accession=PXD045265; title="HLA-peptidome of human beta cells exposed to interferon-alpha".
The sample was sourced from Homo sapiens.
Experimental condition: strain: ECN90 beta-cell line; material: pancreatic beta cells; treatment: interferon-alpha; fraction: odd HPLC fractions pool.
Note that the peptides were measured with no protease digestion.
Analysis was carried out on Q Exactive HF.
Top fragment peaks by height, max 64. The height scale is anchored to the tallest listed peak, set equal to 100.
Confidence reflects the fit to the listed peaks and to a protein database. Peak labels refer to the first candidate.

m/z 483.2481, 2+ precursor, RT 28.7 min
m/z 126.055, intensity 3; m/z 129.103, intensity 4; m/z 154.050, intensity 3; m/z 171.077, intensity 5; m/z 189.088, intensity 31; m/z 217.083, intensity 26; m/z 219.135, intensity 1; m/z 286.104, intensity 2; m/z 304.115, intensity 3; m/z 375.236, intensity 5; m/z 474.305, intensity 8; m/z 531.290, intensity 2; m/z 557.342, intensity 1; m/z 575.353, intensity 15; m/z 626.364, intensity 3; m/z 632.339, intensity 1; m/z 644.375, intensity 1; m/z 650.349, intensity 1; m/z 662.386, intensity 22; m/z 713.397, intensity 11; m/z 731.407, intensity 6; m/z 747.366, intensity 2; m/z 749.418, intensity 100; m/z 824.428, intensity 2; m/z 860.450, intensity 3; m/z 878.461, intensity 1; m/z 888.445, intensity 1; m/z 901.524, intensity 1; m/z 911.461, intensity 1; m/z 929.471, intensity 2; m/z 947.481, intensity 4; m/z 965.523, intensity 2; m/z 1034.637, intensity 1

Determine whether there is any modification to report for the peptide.
No, there is none to report.

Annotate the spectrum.
a2 (189.088), b2 (217.083), y2 (219.135), b3-H2O (286.104), b3 (304.115), y3 (375.236), y4 (474.305), y5-H2O (557.342), y5 (575.353), y6-H2O (644.375), y6 (662.386), y7-H2O (731.407), b7 (747.366), y7 (749.418), y8-H2O (860.450), y8 (878.461)

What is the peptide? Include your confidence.
SESSTVRTV [0.99]

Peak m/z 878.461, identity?
You are looking at y8 at m/z 878.461, which corresponds to the last 8 residues (ESSTVRTV), charge 1+.

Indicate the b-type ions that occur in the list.
b2, b3 and b7.